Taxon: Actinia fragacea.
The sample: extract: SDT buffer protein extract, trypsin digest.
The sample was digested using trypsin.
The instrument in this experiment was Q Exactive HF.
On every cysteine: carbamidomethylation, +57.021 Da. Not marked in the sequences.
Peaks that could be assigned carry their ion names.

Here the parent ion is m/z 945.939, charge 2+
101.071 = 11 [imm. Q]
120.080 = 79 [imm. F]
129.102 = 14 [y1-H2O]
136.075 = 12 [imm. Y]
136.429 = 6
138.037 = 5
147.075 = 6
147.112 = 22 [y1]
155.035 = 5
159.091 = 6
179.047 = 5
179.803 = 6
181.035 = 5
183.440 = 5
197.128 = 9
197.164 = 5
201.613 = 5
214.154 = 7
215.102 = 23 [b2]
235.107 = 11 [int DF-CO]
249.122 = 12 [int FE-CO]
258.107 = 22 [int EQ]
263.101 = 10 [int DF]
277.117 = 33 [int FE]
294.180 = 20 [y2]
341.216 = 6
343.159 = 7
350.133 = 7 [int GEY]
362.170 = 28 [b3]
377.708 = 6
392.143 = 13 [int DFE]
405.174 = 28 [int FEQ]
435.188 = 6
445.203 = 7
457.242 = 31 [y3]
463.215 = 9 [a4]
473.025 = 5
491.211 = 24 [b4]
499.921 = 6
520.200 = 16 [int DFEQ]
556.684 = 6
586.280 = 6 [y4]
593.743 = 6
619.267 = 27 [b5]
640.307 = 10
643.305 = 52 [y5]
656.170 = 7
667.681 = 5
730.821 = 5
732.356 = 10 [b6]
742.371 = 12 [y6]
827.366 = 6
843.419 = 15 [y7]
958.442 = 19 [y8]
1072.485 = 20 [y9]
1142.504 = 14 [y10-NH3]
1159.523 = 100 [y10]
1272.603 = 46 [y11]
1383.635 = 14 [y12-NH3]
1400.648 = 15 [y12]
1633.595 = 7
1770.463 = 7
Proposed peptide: VDFEQISNDTVGEYFK 99%
Chemical formula: C85H123N19O30; Intensity explained: 82%; Bonds covered: 14 of 15; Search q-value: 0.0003; Protein: Protein HTATIP2 (LOC116294706, A0A6P8HP99); Position in protein: 80-95; Residues the ladder does not order: V1-D2